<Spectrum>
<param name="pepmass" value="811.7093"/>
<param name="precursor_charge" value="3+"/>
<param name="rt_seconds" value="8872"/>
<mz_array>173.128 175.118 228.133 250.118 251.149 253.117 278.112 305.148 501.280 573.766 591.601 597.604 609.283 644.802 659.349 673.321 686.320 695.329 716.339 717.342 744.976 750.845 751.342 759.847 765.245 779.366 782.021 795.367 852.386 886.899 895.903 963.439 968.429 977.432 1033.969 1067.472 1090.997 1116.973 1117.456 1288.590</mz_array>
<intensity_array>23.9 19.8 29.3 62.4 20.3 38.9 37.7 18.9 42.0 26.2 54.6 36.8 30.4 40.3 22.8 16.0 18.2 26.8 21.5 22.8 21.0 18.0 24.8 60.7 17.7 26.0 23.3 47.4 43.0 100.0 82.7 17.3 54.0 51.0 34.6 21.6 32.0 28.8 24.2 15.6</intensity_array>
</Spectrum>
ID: HIQSNHGLSGDAATEANSYINYA [0.99]
Matched intensity: 68%
Backbone bonds with an ion: 13 of 22
Precursor neutral mass: 2432.106 Da
Termini: one end was not made by the enzyme
Fragment annotation:
| m/z | ion |
|---|---|
| 228.133 | int(IN) |
| 250.118 | int(NY-CO) |
| 251.149 | b2 |
| 253.117 | y2 |
| 278.112 | int(NY) |
| 573.766 | b11++ |
| 609.283 | b12++ |
| 644.802 | b13++ |
| 686.320 | b14-H2O++ |
| 695.329 | b14++ |
| 717.342 | b6 |
| 750.845 | b15-H2O++ |
| 751.342 | b15-H2O++ isotope |
| 759.847 | b15++ |
| 795.367 | b16++ |
| 852.386 | b17++ |
| 886.899 | b18-H2O++ |
| 895.903 | b18++ |
| 968.429 | b19-H2O++ |
| 977.432 | b19++ |
| 1033.969 | b20++ |
| 1090.997 | b21++ |
| 1288.590 | b13 |

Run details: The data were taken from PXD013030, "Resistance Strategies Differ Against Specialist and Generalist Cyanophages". The sample: organism: Synechococcus; treatment: cyanophage infection. Digestion of the proteins employed trypsin. Fragmentation by HCD; spectra measured on Q Exactive.